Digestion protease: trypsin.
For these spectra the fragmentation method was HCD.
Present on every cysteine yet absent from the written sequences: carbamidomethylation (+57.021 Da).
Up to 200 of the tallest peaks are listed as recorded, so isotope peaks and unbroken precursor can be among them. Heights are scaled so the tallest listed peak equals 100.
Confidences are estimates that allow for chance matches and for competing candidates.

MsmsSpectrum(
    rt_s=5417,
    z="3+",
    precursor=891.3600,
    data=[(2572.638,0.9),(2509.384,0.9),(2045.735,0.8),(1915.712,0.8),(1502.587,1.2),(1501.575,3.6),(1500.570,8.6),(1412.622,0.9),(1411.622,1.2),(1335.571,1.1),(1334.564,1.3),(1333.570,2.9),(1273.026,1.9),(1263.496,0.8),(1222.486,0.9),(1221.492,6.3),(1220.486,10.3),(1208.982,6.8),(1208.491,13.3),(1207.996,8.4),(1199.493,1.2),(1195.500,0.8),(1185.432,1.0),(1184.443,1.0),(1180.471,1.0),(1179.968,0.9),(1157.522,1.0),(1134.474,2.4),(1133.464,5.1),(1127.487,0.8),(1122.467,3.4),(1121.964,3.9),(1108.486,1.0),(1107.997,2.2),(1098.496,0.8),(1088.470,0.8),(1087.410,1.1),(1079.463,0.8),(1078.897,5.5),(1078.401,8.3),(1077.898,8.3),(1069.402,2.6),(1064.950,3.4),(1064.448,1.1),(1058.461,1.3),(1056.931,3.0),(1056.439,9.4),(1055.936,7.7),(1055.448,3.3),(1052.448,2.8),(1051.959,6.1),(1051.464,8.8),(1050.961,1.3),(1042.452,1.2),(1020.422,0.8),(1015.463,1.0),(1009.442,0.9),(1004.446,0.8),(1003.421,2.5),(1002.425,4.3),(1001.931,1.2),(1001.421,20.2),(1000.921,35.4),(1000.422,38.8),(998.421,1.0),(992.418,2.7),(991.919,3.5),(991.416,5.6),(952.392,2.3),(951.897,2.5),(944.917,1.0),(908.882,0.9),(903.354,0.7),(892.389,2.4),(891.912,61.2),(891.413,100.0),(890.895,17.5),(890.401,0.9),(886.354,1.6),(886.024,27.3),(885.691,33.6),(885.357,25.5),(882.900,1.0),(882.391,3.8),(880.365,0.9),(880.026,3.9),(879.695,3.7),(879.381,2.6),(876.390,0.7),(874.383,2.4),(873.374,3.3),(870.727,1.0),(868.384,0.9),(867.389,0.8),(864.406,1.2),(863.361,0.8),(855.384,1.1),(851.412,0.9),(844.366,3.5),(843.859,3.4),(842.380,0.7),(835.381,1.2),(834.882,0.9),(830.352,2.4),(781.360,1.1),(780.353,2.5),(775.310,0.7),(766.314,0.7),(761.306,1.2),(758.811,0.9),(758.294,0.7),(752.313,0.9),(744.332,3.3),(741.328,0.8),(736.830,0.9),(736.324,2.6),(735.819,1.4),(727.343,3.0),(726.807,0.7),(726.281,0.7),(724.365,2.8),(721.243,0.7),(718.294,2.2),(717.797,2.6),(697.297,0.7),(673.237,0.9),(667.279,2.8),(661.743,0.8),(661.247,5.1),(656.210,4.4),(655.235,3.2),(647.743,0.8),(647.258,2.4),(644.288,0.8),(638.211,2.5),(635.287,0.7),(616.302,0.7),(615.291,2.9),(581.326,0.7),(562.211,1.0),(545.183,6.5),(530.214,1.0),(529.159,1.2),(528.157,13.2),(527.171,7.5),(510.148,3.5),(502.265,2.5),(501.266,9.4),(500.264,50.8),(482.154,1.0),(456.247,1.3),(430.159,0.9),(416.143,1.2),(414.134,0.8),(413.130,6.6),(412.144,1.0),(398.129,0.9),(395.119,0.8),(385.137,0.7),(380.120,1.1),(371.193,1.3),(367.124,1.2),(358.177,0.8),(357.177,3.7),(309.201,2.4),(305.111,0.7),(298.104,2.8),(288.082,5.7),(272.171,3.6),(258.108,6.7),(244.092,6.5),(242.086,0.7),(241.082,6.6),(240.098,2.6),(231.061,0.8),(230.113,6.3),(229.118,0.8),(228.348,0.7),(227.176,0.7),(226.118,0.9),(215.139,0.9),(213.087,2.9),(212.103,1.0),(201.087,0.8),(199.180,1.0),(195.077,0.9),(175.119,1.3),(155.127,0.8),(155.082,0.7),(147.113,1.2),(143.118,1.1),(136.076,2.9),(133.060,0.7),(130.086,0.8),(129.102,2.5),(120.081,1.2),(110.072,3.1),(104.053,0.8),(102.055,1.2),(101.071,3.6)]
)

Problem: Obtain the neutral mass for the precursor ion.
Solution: Multiplying (m/z − 1.00728) by 3 gives a neutral mass of 2671.058 Da.

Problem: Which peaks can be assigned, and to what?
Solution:
m/z 175.119: y1
m/z 272.171: y2
m/z 500.264: y4
m/z 615.291: y5
m/z 744.332: y6
m/z 873.374: y7
m/z 1133.464: y9
m/z 1220.486: y10
m/z 1333.570: y11
m/z 735.819: y12^2+
m/z 843.859: y14^2+
m/z 951.897: y16^2+
m/z 1000.422: y17^2+
m/z 1064.448: y18^2+
m/z 1121.964: y19^2+
m/z 1207.996: y21^2+
m/z 258.108: b2
m/z 430.159: b4
m/z 545.183: b5
m/z 673.237: b6
m/z 1087.410: b10
m/z 991.416: y17-18^2+
m/z 1055.448: y18-18^2+
m/z 1055.936: y18-17^2+
m/z 1263.496: y22-18^2+
m/z 240.098: b2-18
m/z 241.082: b2-17
m/z 298.104: b3-17
m/z 412.144: b4-18
m/z 413.130: b4-17
m/z 527.171: b5-18
m/z 528.157: b5-17
m/z 655.235: b6-18
m/z 656.210: b6-17
m/z 1069.402: b10-18
m/z 1184.443: b11-18
m/z 661.247: b12-18^2+
m/z 717.797: b13-18^2+
m/z 761.306: b14-18^2+
m/z 1077.898: b19-18^2+
m/z 101.071: a1
m/z 230.113: a2
m/z 885.357: precursor-18^3+
m/z 213.087: int DP
m/z 226.118: int QP
m/z 231.061: int DD
m/z 244.092: int DQ
m/z 288.082: int GDD
m/z 416.143: int GDDQ
m/z 102.055: Imm-E
m/z 104.053: Imm-M
m/z 110.072: Imm-H
m/z 242.086: b2-17 isotope
m/z 414.134: b4-17 isotope
m/z 501.266: y4 isotope
m/z 502.265: y4 2nd isotope
m/z 529.159: b5-17 isotope
m/z 661.743: b12-18^2+ isotope
m/z 718.294: b13-18^2+ isotope
m/z 844.366: y14^2+ isotope
m/z 874.383: y7 isotope
m/z 885.691: precursor-18^3+ isotope
m/z 886.024: precursor-18^3+ 2nd isotope
m/z 886.354: precursor-18^3+ 3rd isotope
m/z 952.392: y16^2+ isotope
m/z 991.919: y17-18^2+ isotope
m/z 992.418: y17-18^2+ 2nd isotope
m/z 1000.921: y17^2+ isotope
m/z 1001.421: y17^2+ 2nd isotope
m/z 1001.931: y17^2+ 3rd isotope
m/z 1056.439: y18-17^2+ isotope
m/z 1056.931: y18-17^2+ 2nd isotope
m/z 1078.401: b19-18^2+ isotope
m/z 1078.897: b19-18^2+ 2nd isotope
m/z 1122.467: y19^2+ isotope
m/z 1134.474: y9 isotope
m/z 1208.491: y21^2+ isotope
m/z 1221.492: y10 isotope
m/z 1222.486: y10 2nd isotope
m/z 1334.564: y11 isotope
m/z 1335.571: y11 2nd isotope

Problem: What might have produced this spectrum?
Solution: QEGDDQPSETDHLSMEEEDPMPR 0.99

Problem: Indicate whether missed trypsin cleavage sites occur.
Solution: Missed cleavages: none.

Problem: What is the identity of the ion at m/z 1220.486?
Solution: The signal at m/z 1220.486 is annotated y10: the last 10 residues (SMEEEDPMPR), charge 1+.

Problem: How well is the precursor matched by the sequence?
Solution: Theoretical m/z 891.3623; mass error -2.6 ppm.